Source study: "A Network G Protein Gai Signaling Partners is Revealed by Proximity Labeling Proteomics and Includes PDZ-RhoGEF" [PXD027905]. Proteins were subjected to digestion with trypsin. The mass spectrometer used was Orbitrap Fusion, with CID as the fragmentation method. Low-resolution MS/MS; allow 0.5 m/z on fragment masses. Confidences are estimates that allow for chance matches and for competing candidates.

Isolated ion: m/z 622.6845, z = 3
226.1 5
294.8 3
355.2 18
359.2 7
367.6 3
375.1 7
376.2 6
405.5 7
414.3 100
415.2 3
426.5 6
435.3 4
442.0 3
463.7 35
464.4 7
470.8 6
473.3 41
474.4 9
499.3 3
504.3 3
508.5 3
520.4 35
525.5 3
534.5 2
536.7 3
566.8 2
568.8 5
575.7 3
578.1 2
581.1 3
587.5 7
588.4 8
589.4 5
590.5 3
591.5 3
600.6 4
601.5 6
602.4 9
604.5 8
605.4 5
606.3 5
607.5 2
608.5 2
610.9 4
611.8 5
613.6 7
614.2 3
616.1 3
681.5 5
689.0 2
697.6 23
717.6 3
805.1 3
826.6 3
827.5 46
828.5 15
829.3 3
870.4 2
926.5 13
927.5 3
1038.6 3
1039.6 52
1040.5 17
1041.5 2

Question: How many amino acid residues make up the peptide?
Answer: Its length is 14 residues.

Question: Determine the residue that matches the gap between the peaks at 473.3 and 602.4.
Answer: Gap 129.1: glutamate (E), residue mass 129.0.

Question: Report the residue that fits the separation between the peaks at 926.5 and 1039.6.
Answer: The gap comes to 113.1. The residue that fits is leucine or isoleucine (L/I), residue mass 113.1.

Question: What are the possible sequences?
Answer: (+229.16)-EPPGSTAGLPQEPK(+229.16)
Reliability: 99%

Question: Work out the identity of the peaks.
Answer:
414.3  y5++
435.3  b7++
463.7  b8++
473.3  y2
474.4  y2 M+1
499.3  y7++
520.4  b9++
568.8  b10++
602.4  y3
827.5  y5
828.5  y5 M+1
926.5  b8
927.5  b8 M+1
1039.6  b9
1040.5  b9 M+1